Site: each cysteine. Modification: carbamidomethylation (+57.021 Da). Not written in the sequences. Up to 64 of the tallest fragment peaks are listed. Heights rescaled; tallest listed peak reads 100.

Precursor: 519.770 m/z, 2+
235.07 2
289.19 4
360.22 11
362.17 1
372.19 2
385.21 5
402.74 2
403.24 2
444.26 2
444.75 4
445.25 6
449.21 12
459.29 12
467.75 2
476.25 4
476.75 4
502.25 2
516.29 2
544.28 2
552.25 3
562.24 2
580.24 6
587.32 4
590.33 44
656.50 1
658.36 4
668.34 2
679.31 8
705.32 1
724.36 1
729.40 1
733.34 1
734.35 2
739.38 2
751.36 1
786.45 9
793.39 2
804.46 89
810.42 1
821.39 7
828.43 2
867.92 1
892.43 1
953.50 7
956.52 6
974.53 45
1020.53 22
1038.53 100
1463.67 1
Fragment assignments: y_3 = 289.19, y_4 = 360.22, y_5 = 459.29, y_6 = 590.33, y_7 = 804.46, y_7 2+ = 402.74, y_8 2+ = 476.25, b_2 = 235.07, b_3 = 449.21, b_4 = 580.24, b_5 = 679.31, b_7 = 821.39, b_8 = 892.43, y_8-CH4SO 2+ = 444.26, b_3-CH4SO = 385.21, b_4-H2O = 562.24, b_6-NH3 = 733.34, b_8-CH4SO = 828.43, a_7 = 793.39, precursor = 1038.53, M[Oxidation]K[hydroxyisobutyryl] internal = 362.17, K[hydroxyisobutyryl]MV internal = 445.25, K[hydroxyisobutyryl]MVA internal = 516.29, y_8 2+ iso1 = 476.75
Best hit: SM[Oxidation]K[hydroxyisobutyryl]MVAAAK (very likely, 90%)
PTMs: oxidation on M2 and hydroxyisobutyrylation on K3
Chemical formula: C43H79N11O14S2
Calculated monoisotopic mass: 1037.5249 Da
Share of listed intensity explained: 72%
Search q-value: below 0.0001
Stretches of unproven order: none

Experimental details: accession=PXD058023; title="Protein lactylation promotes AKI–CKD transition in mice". The sample was prepared from Mus musculus. The sample: material: kidney. Protein cleavage by trypsin. Measured on timsTOF Pro. Where isotope peaks gave a fragment's charge, it was converted to its singly charged m/z.